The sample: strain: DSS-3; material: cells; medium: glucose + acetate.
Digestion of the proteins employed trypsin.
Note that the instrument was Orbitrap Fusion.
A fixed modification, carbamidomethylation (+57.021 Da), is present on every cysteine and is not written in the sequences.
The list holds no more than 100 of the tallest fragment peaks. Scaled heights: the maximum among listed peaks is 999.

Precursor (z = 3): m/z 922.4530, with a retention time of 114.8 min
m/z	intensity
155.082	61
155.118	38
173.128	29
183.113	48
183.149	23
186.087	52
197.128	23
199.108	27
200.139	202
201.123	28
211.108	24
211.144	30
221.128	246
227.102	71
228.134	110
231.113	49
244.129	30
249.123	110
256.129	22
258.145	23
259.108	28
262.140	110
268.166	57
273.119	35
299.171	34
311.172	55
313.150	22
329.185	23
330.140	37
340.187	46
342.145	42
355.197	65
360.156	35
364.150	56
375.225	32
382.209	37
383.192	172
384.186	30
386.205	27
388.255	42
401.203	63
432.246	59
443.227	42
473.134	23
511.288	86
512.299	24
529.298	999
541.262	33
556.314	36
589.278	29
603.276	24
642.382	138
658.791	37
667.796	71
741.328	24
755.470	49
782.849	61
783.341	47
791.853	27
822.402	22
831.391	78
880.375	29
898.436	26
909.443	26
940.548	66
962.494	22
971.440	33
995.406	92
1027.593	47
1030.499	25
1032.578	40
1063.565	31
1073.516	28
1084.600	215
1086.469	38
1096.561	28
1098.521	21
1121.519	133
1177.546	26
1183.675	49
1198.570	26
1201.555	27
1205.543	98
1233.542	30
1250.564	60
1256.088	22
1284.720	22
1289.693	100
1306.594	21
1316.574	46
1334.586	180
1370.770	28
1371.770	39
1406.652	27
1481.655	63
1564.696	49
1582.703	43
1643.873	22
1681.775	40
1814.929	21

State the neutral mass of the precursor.
Computed: 2764.337 Da. Method: (m/z − 1.00728) × 3.

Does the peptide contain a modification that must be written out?
The answer is no.

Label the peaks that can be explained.
262.140 = y2, 375.225 = y3, 432.246 = y4, 529.298 = y5, 642.382 = y6, 755.470 = y7, 940.548 = y9, 1084.600 = y11, 1183.675 = y12, 1284.720 = y13, 249.123 = b2, 364.150 = b3, 880.375 = b8, 995.406 = b9, 1205.543 = b11, 603.276 = b11^2, 1334.586 = b12, 667.796 = b12^2, 1481.655 = b13, 741.328 = b13^2, 1582.703 = b14, 791.853 = b14^2, 1681.775 = b15, 244.129 = y2-H2O, 511.288 = y5-H2O, 231.113 = b2-H2O, 1316.574 = b12-H2O, 658.791 = b12-H2O^2, 1564.696 = b14-H2O, 782.849 = b14-H2O^2, 783.341 = b14-NH3^2, 221.128 = a2, 1177.546 = a11, 1306.594 = a12, 155.082 = internal PG, 173.128 = internal TV-CO, 183.113 = internal TV-H2O, 183.149 = internal PL-CO, 186.087 = internal GQ, 201.123 = internal TV, 211.144 = internal PL, 258.145 = internal TVG, 268.166 = internal IPG, 273.119 = internal SGQ, 299.171 = internal GQI, 330.140 = internal GSGQ, 340.187 = internal PLE, 383.192 = internal PGLD, 386.205 = internal SGQI

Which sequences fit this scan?
TFDSSEGRDPLEFTVGSGQIIPGLDK, fairly confident
Probable co-eluting peptide: ALPGTGVEPDAFWAGMAR [z=2] - 909.443 = y8, 1121.519 = y10, 1250.564 = y11, 1406.652 = y13